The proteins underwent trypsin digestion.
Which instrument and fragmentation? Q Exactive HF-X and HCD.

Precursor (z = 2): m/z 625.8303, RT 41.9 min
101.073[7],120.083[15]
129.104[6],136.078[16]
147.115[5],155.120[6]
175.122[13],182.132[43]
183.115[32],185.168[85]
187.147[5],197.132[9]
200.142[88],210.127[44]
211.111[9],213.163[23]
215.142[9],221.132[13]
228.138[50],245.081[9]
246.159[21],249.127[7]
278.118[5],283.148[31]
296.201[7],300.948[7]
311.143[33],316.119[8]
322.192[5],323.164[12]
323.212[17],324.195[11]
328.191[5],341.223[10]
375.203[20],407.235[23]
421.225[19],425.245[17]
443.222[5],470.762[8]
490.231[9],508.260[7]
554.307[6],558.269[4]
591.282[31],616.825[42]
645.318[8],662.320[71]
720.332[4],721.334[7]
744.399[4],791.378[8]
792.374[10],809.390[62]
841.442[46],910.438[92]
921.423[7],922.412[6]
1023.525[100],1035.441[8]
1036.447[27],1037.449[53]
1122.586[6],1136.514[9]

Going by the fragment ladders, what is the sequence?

Neutral precursor mass: 1249.646 Da, from m/z 625.8303 at charge 2+.

In the y series, reading runs from the C-terminus and begins at water plus a proton (19.018):
y1 175.122: +156.104 = R
y2 246.159: +71.037 = A
y3 375.203: +129.044 = E
y4 490.231: +115.028 = D
y5 591.282: +101.051 = T
y6 662.320: +71.038 = A
y7 809.390: +147.070 = F
y8 910.438: +101.048 = T
y9 1023.525: +113.087 = L/I
y10 1122.586: +99.061 = V
Difference between MH+ and the last y ion: 128.07 = Q

b series, reading in from the N-terminus, initial value a proton (1.007):
b2 228.138: +227.131 = a mass that would fit A + R, or L/I + N, or Q + V
b3 341.223: +113.085 = L/I

Peptide: QVITFATDEAR | calculated mass: 1249.630 Da. The mass differences alone cannot distinguish L from I.

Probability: 99%
Peak annotations: a(1) 101.073, imm(F) 120.083, y(1) 175.122, internal VI-CO 185.168, internal IT-CO 187.147, internal IT-H2O 197.132, a(2) 200.142, b(2)-H2O 210.127, b(2)-NH3 211.111, internal VI 213.163, internal IT 215.142, internal TF-CO 221.132, b(2) 228.138, internal DE 245.081, y(2) 246.159, internal TF 249.127, internal DEA 316.119, b(3)-H2O 323.212, b(3)-NH3 324.195, b(3) 341.223, y(3) 375.203, b(4)-NH3 425.245, y(4) 490.231, y(5) 591.282, precursor-H2O++ 616.825, y(6) 662.320, b(7)-NH3 744.399, y(7)-H2O 791.378, y(7) 809.390, y(8) 910.438, y(9) 1023.525, y(10) 1122.586